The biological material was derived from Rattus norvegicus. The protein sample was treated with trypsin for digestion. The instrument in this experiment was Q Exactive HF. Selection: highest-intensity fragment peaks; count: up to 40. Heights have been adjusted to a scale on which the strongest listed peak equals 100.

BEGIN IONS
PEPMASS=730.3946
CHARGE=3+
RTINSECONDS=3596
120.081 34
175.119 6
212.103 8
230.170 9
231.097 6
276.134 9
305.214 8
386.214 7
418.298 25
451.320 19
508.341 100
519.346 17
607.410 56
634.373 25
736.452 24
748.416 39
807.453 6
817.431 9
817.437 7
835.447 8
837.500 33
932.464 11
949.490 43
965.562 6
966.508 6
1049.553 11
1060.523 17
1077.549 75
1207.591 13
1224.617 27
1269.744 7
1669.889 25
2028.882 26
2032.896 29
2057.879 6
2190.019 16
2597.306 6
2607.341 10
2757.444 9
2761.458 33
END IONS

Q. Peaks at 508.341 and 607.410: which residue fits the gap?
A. Gap 99.069: valine (V), residue mass 99.068.

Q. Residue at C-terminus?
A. K, lysine.

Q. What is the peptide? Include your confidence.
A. [TMTpro]-LTDNSNQFQTEVGK[TMTpro], 99%

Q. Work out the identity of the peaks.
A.
ion	m/z
imm(F)	120.081
int TE	231.097
int QF	276.134
cleaved tag	305.214
b1	418.298
y1	451.320
y2	508.341
b2	519.346
y3	607.410
b3	634.373
y4	736.452
b4	748.416
a5	807.453
b5-H2O	817.437
b5	835.447
y5	837.500
b6-NH3	932.464
b6	949.490
y6	965.562
a7	1049.553
b7-NH3	1060.523
b7	1077.549
b8-NH3	1207.591
b8	1224.617